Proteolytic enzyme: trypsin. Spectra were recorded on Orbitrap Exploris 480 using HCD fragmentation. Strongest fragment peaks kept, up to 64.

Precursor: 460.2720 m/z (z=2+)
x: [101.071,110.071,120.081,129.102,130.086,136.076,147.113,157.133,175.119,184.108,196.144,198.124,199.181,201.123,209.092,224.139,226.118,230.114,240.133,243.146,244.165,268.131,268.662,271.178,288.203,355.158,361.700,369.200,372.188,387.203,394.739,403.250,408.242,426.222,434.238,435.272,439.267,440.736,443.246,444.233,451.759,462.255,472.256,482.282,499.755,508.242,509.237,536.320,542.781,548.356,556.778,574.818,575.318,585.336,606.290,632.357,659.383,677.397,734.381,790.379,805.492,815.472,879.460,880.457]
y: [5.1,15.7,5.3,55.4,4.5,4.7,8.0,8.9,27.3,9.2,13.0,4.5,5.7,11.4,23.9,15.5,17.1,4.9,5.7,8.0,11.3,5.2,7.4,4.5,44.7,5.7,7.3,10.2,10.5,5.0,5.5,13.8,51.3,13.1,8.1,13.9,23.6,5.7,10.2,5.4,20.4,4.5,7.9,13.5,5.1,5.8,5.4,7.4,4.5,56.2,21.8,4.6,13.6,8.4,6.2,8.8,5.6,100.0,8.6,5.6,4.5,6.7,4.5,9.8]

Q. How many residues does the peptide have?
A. It has 7 residues.

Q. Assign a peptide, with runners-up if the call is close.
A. NKELFLR
Probability: 0.99
Alternatives: none

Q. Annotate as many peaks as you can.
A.
y5: 677.397
y4: 548.356
y2: 288.203
y1: 175.119
prec-NH3²⁺: 451.759
b2-NH3: 226.118
y3: 435.272
y6²⁺: 403.250
b3: 372.188
b2: 243.146
b3-NH3: 355.158
y5-H2O: 659.383
y6-NH3²⁺: 394.739
immonium F: 120.081
y6: 805.492
y2-NH3: 271.178

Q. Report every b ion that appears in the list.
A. b2 and b3.

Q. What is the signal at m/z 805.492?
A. Ion y6 is the peak at m/z 805.492: the last 6 residues (KELFLR), charge 1+.